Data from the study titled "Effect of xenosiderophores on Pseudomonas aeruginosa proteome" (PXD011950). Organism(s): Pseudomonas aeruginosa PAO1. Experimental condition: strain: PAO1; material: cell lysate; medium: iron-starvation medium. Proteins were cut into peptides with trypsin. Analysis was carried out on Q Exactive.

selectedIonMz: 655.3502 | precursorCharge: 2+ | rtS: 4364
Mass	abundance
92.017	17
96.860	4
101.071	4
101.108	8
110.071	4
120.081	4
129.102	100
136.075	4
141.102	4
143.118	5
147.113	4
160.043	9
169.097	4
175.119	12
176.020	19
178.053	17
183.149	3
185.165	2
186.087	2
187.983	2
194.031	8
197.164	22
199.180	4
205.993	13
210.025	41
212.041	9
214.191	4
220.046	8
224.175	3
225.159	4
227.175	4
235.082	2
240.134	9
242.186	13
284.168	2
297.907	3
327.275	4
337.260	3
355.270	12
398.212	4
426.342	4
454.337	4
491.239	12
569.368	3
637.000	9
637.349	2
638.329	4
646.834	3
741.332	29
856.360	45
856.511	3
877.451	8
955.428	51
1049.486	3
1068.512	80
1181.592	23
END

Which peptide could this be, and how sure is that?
{"KIIVDSYGGMAR": 0.99}

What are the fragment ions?
175.119: y1+, 491.239: y5+, 741.332: y7+, 856.360: y8+, 955.428: y9+, 1068.512: y10+, 1181.592: y11+, 242.186: b2+, 355.270: b3+, 454.337: b4+, 569.368: b5+, 224.175: b2-H2O+, 225.159: b2-NH3+, 337.260: b3-H2O+, 101.108: a1+, 214.191: a2+, 327.275: a3+, 426.342: a4+, 646.834: p-NH3++, 199.180: II-CO internal, 227.175: II internal, 136.075: imm Y

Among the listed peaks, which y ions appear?
y1, y5, y7, y8, y9, y10 and y11.